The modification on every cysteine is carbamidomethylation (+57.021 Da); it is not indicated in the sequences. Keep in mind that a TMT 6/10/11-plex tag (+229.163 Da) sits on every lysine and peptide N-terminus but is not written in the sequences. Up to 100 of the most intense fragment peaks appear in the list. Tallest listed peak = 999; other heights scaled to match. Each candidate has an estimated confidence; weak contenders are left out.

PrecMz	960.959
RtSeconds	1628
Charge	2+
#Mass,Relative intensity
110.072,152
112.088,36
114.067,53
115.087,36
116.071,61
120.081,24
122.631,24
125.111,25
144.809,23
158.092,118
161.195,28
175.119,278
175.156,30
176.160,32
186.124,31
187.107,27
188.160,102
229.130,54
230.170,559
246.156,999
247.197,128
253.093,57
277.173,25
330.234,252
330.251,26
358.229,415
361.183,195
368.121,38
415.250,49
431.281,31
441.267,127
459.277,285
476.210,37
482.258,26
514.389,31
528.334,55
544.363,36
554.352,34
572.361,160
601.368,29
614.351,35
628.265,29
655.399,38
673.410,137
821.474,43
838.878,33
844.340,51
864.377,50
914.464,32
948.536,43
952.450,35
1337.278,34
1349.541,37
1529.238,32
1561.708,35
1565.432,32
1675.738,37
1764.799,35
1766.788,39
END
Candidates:
- QTITFQECAHDDAR	99%
PTMs: only the fixed ones
Elemental formula: C77[13C]4H126N23[15N]O28S
Theoretical neutral mass: 1919.8999 Da
Share of listed intensity explained: 76%
Bond coverage: 10 of 13
Protein match: Nidogen-1 (Nid1, P10493)
Position in protein: 609-622
Species: Mus musculus
Order not shown by the fragments: F5-Q6, C8-H10
Labelled peaks:
110.072	immonium H
112.088	immonium R-17
120.081	immonium F
158.092	y(1)-17
175.119	y(1)
229.130	y(2)-17
230.170	cleaved tag
246.156	y(2)
253.093	HD internal
330.234	a(1)
358.229	b(1)
361.183	y(3)
368.121	HDD internal
431.281	a(2)
441.267	b(2)-18
459.277	b(2)
476.210	y(4)
544.363	a(3)
554.352	b(3)-18
572.361	b(3)
655.399	b(4)-18
673.410	b(4)
844.340	y(7)
948.536	b(6)
952.450	precursor-17^2

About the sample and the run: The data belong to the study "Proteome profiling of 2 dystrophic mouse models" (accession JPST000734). The sample derives from Mus musculus. Proteolysis was carried out with trypsin. Run on Q Exactive, fragmented with HCD.